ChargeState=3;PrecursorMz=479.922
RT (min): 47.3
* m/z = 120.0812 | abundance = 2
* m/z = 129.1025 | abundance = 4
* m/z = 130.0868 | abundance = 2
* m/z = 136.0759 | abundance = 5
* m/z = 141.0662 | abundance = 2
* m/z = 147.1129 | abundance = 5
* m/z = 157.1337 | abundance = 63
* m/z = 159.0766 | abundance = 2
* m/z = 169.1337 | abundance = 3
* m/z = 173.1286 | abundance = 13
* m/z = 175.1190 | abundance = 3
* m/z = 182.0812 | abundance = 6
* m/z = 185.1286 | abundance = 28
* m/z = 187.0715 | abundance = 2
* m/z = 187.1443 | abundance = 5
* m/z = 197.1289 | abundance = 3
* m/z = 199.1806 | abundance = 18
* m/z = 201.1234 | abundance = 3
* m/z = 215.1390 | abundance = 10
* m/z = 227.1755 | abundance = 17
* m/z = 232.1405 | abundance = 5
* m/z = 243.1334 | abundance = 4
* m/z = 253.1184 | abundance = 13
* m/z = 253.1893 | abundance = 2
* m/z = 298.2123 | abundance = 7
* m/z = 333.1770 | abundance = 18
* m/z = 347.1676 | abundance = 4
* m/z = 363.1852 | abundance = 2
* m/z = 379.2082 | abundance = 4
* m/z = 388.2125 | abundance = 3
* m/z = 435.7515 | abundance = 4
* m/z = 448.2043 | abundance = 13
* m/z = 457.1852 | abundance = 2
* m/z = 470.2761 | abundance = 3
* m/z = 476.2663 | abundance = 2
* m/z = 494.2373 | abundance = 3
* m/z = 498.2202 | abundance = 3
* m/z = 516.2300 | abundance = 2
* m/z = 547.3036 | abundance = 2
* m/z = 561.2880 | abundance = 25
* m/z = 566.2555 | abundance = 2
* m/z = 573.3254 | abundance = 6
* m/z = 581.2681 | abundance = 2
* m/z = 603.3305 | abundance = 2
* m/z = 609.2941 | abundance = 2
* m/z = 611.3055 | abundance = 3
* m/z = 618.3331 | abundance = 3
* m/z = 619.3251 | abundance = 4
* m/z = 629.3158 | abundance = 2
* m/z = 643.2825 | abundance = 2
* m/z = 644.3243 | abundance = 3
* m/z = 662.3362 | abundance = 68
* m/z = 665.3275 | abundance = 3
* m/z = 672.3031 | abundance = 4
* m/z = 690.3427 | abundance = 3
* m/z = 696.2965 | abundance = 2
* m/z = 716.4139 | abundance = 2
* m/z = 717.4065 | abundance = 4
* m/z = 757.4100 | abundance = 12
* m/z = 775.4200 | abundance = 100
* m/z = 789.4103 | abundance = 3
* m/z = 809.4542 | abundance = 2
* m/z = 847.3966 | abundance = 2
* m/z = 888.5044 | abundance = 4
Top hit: TVADLEHVPLTDK
Probability: 90%
Elemental formula: C63H104N16O22; Bond coverage: 6 of 12; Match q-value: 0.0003; Neutral mass: 1436.744 Da; Order not shown by the fragments: T1-V2, A3-E6, H7-V8, T11-D12
Fragment assignments: y1-H2O at 129.1025, y1-NH3 at 130.0868, y1 at 147.1129, a2 at 173.1286, b2 at 201.1234, y3 at 363.1852, y4 at 476.2663, y5 at 573.3254, b6-H2O at 611.3055, y11++ at 619.3251, b6 at 629.3158, y7 at 809.4542
Looks chimeric with: ALLTLDGEK, 2+, precursor 480.27. Ions: b2 at 185.1286, b3 at 298.2123, y3 at 333.1770, y4 at 448.2043, y5 at 561.2880, y6 at 662.3362, y7 at 775.4200, y8 at 888.5044

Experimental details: Derived from Moorella thermoacetica ATCC 39073. Experimental condition: strain: ATCC 39073. Peptides were produced with trypsin as the protease. Data were collected with HCD fragmentation on Orbitrap Fusion Lumos.